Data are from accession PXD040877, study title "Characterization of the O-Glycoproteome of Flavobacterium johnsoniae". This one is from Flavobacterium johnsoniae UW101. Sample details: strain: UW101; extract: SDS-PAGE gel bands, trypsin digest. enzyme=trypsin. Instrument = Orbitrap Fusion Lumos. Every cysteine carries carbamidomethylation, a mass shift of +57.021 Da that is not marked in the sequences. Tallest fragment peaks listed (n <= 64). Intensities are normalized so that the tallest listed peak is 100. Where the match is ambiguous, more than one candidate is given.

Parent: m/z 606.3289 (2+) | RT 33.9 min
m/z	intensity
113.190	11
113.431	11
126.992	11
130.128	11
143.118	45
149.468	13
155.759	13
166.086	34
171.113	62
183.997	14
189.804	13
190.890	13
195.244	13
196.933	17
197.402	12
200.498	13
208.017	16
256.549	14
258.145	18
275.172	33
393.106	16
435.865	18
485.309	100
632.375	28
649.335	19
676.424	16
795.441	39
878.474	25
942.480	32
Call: AVVM(+15.99)YFPIQK (high)
Modified residues: oxidation on M4
Calculated mass: 1210.6420 Da
Error: +1.0 ppm
Explained intensity: 56%
Source protein: 2,3,4,5-tetrahydropyridine-2,6-dicarboxylate N-succinyltransferase (Fjoh_2524, A5FGW7)
Protein's organism: Flavobacterium johnsoniae
Residues whose order the peaks leave open: A1-V2, P7-I8, Q9-K10
Peak labels: y2 +QK = 275.172 | y4 +PI = 485.309 | y5 +F = 632.375 | y6 +Y = 795.441 | y7 +M(+15.99) = 942.480 | b2 +AV = 171.113 | y2-NH3 = 258.145 | y7-CH4SO = 878.474 | a2 = 143.118